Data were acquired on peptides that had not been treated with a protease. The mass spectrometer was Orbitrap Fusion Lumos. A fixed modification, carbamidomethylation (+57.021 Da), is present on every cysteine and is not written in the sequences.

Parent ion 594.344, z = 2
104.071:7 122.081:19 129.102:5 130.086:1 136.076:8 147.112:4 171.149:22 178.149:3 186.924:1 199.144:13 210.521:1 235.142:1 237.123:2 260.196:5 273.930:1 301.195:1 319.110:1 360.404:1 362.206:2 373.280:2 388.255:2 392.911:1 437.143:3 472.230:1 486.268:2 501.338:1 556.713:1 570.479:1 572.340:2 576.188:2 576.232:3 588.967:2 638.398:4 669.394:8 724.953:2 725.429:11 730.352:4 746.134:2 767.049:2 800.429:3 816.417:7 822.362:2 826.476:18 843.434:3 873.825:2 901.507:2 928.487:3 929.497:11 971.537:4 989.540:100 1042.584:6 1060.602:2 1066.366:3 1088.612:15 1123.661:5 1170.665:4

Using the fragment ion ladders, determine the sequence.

The precursor m/z of 594.344 at charge 2+ translates to a neutral mass of 1186.673 Da.

The y series goes from the C-terminus, and its starting value is water plus a proton (19.018):
y1 147.112: +128.094 = K
y2 260.196: +113.084 = L/I
y3 388.255: +128.059 = Q
y4 501.338: +113.083 = L/I
y5 638.398: +137.060 = H
y6 725.429: +87.031 = S
y7 826.476: +101.047 = T
y8 989.540: +163.064 = Y
y9 1088.612: +99.072 = V
From the last y ion up to MH+: 99.07 = V

b ions in order from the N-terminus, measured from a proton (1.007):
b2 199.144: +198.137 = tentatively V + V
b3 362.206: +163.062 = Y
b? 800.429: +438.223 = a stretch that the mass alone does not identify
b? 928.487: +128.058 = Q
How far from the last b ion to MH+ minus water? 241.18 = a gap that could be K + L/I

So the match is VVYTSHLQLK, and its mass works out to 1186.671 Da. The mass differences alone cannot distinguish L from I.

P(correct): 0.99
Interpreted peaks: 989.540 = y8; 171.149 = a2; 826.476 = y7; 1088.612 = y9; 199.144 = b2; 725.429 = y6; 136.076 = Imm-Y; 260.196 = y2; 129.102 = y1-H2O; 971.537 = y8-H2O; 638.398 = y5; 147.112 = y1; 928.487 = b8; 800.429 = b7; 486.268 = y8-H2O 2+; 388.255 = y3; 362.206 = b3; 501.338 = y4; 130.086 = y1-NH3